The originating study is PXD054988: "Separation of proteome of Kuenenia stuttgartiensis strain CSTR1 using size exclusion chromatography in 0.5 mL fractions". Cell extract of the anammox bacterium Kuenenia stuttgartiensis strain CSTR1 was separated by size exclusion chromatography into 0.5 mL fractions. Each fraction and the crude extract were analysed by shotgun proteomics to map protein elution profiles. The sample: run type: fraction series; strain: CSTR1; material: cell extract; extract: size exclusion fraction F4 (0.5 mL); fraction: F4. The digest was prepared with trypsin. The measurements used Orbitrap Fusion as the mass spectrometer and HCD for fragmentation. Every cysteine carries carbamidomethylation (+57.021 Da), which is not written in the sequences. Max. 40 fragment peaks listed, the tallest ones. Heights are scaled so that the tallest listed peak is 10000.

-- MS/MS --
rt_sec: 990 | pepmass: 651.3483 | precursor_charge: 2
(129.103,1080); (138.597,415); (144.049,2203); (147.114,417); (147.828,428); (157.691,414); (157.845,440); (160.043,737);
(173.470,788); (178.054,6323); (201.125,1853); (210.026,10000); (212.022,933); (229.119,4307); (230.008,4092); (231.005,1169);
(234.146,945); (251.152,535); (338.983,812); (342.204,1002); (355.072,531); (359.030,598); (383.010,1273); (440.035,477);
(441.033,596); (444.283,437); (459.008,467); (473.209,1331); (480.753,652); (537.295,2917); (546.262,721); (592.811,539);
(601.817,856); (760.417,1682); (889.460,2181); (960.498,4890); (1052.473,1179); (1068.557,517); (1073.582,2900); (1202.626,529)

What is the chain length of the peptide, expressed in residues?
Its length is 11 residues.

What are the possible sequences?
VEIAECRPISK (high)

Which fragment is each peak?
{"147.114": "y1", "234.146": "y2", "444.283": "y4", "760.417": "y6", "889.460": "y7", "960.498": "y8", "480.753": "y8^2", "1073.582": "y9", "537.295": "y9^2", "1202.626": "y10", "601.817": "y10^2", "229.119": "b2", "342.204": "b3", "1068.557": "b9", "129.103": "y1-18", "592.811": "y10-18^2", "201.125": "a2"}

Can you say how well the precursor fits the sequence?
The calculated value is m/z 651.3477, and the resulting error is +0.9 ppm.